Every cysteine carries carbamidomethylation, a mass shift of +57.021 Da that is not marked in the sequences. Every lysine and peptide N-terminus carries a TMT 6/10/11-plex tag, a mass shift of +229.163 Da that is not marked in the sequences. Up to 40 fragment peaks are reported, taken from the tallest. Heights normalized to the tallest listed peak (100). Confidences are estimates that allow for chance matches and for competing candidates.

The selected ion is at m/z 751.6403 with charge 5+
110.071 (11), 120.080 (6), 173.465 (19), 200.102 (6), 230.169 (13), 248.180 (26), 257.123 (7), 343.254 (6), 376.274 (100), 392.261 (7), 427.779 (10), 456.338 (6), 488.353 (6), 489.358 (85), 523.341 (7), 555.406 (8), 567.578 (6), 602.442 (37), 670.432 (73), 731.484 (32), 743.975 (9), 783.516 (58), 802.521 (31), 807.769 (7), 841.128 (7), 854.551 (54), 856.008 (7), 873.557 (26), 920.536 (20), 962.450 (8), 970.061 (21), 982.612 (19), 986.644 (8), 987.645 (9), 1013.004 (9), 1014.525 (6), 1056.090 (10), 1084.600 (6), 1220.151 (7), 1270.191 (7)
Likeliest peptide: ILVDLAQQQDKEVGDGTTSVVLIAAELLK (0.99)
Mods: only the fixed ones
Molecular formula: C159[13C]12H292N37[15N]3O52
Calculated monoisotopic mass: 3753.1748 Da
Matched intensity: 82%
Order not fixed by the main ion series: Q8-K11, G14-D15, T17-L22
Ions assigned: 200.102 int AQ; 230.169 cleaved tag; 257.123 int QQ; 343.254 b1; 376.274 y1; 456.338 b2; 489.358 y2; 555.406 b3; 602.442 y3; 670.432 b4; 731.484 y4; 783.516 b5; 802.521 y5; 854.551 b6; 856.008 b11^2; 873.557 y6; 920.536 b12^2; 970.061 b13^2; 982.612 b7; 986.644 y7; 987.645 y7 isotope; 1056.090 b15^2; 1084.600 b16^2; 1220.151 b19-H2O^2; 1270.191 b20-NH3^2

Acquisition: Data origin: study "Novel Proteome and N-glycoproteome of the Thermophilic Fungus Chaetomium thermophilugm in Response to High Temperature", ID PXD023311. The sample derives from Thermochaetoides thermophila. Sample conditions: strain: CGMCC 3.17990; material: mycelium; medium: CCM medium; time: 3 days growth; temperature: 30, 50 and 55 °C mixed in one TMT set; fraction: 12. Proteins were proteolysed with trypsin. Fragmentation was carried out by HCD, with Q Exactive Plus as the instrument.